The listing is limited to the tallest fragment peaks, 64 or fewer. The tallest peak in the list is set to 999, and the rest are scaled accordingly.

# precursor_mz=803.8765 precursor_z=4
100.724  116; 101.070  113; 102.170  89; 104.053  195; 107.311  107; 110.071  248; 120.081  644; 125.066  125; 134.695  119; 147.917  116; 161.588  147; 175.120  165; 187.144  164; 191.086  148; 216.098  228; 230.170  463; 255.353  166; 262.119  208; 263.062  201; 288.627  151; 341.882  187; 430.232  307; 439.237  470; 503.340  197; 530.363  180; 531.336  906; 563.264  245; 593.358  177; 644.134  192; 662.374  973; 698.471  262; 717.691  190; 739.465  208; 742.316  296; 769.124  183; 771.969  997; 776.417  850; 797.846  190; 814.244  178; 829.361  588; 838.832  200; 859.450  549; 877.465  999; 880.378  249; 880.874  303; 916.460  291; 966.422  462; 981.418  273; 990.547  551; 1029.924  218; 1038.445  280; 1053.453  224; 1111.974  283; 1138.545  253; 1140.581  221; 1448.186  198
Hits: {"[TMT6plex]-STLMNTLFNTTFETEEASHHEEC[Carbamidomethyl]VR": "secure"}
PTMs: a TMT 6/10/11-plex tag on the N-terminus and carbamidomethylation on C23 | Molecular formula: C133[13C]4H211N36[15N]O48S2 | Calculated monoisotopic mass: 3211.4753 Da | Intensity explained: 61% | Bond coverage: 14 of 24 | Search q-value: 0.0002 | Species: Felis catus | Stretches of unproven order: S1-L3, F12-E13, T14-A17, H20-E21, E22-V24
Peaks accounted for:
104.053	immonium M
110.071	immonium H
120.081	immonium F
175.120	y1
216.098	NT internal
230.170	whole tag
262.119	FN internal
503.340	a3
531.336	b3
563.264	y4
662.374	b4
742.316	y12 2+
776.417	b5
829.361	y6
859.450	b6-H2O
877.465	b6
880.378	y14 2+
880.874	y14 2+ isotope
966.422	y7
981.418	y16 2+
990.547	b7
1029.924	y17-NH3 2+
1038.445	y17 2+
1053.453	y8
1111.974	y18 2+

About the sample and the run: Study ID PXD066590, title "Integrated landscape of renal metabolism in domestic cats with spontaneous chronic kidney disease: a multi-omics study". The biological source of the sample is Felis catus. Sample conditions: material: kidney medulla. The digesting enzyme was trypsin. The measurements were made on Orbitrap Fusion Lumos.